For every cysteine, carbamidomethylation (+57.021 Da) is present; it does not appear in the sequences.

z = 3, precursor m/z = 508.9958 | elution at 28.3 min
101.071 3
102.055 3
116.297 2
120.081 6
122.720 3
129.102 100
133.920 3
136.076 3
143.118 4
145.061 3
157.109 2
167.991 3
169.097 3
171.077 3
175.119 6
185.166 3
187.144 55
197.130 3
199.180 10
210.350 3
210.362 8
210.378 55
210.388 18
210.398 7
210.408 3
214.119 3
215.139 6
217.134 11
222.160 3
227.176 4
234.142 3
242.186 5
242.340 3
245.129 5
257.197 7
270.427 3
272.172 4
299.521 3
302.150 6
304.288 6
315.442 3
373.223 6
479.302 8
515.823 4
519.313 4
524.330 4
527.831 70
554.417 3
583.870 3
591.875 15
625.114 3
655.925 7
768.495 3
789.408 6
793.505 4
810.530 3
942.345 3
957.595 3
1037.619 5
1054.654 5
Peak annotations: F immonium (120.081); y1-H2O (157.109); y1 (175.119); a2 (187.144); b2-H2O (197.130); b2 (215.139); y2 (272.172); internal PFG (302.150); internal KPF (373.223); y8++ (479.302); y9-NH3++ (519.313); y4-NH3 (524.330); y9++ (527.831); y10++ (591.875); y11++ (655.925); y7-NH3 (793.505); y7 (810.530); y8 (957.595); y9-NH3 (1037.619); y9 (1054.654)
Plausible peptides: {"TLKKPFGVLIRPR": "99%"}
Modified residues: none; Elemental formula: C72H125N21O15; Calculated mass: 1523.9664 Da; Explained intensity: 41%; Bond coverage: 7 of 12

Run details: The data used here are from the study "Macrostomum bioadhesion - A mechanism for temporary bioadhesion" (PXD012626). Source species: Macrostomum lignano. Footprint, tail tissue or PNA pull-down proteins reduced (DTT), alkylated (iodoacetamide), digested with trypsin, chymotrypsin, V8, LysC or LysN, ZipTip C18 cleanup; nano-HPLC C18 column coupled to Q Exactive. Experimental condition: strain: DV1. Protein cleavage by trypsin. Run on Q Exactive, fragmented with HCD.